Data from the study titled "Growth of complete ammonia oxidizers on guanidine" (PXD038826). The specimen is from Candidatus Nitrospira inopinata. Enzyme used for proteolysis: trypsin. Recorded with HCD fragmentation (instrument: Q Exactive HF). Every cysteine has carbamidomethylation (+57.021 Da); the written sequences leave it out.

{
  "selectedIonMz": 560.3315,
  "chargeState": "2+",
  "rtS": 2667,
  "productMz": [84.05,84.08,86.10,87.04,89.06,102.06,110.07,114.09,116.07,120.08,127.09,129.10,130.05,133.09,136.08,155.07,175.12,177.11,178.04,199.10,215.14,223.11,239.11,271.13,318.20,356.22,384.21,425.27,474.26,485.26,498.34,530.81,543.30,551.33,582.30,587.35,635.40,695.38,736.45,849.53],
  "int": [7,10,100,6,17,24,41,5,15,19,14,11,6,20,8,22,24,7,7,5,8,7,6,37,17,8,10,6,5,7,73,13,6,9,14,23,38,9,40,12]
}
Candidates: {"[Formyl]-IELTHPLIR": "tentative, 60%", "[Formyl]-IELTHPLLR": "speculative, 30%"}
I/L variants: identical fragment masses.
Precursor neutral mass: 1118.648 Da
Assigned peaks (best match):
84.05,E-H2O immonium
86.10,L/I immonium
102.06,E immonium
110.07,H immonium
114.09,a1
175.12,y1
215.14,internal LT
239.11,internal TH
271.13,b2
318.20,y5++
356.22,a3
384.21,b3
425.27,y7++
485.26,b4
498.34,y4
551.33,parent-H2O++
635.40,y5
736.45,y6
849.53,y7